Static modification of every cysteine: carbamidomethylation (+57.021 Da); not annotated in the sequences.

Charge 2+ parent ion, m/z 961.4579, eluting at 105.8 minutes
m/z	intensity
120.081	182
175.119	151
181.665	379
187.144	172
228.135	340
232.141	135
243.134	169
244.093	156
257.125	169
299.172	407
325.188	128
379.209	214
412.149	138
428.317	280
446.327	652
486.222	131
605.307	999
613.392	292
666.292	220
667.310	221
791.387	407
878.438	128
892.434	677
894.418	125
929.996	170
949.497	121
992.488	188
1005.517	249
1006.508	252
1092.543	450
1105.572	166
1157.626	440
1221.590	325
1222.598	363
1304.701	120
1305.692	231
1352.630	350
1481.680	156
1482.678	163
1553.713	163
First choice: LNAAAEMESITWPEFGR
Certainty: 99%
Runners-up: none close
PTMs: none | Calculated monoisotopic mass: 1920.9040 Da | Matched intensity: 53% | Bond coverage: 13 of 16 | Source protein: Probable glycine dehydrogenase (decarboxylating) (gcvP, P9WN53) | Protein positions: 500-516 | Order not fixed by the main ion series: L1-N2, P13-E14
Ions assigned:
120.081	182	F immonium
175.119	151	y1
181.665	379	unassigned
187.144	172	unassigned
228.135	340	b2
232.141	135	y2
243.134	169	unassigned
244.093	156	unassigned
257.125	169	internal-NAA
299.172	407	b3
325.188	128	unassigned
379.209	214	y3
412.149	138	unassigned
428.317	280	unassigned
446.327	652	unassigned
486.222	131	unassigned
605.307	999	y5
613.392	292	unassigned
666.292	220	unassigned
667.310	221	unassigned
791.387	407	y6
878.438	128	unassigned
892.434	677	y7
894.418	125	unassigned
929.996	170	unassigned
949.497	121	unassigned
992.488	188	unassigned
1005.517	249	y8
1006.508	252	unassigned
1092.543	450	y9
1105.572	166	unassigned
1157.626	440	unassigned
1221.590	325	y10
1222.598	363	y10 M+1
1304.701	120	unassigned
1305.692	231	unassigned
1352.630	350	y11
1481.680	156	y12
1482.678	163	y12 M+1
1553.713	163	unassigned

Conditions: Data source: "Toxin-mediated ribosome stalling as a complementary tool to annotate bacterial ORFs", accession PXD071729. This one is from Mycobacterium tuberculosis H37Rv. The proteins were cleaved with trypsin. Spectra were acquired on Orbitrap Eclipse.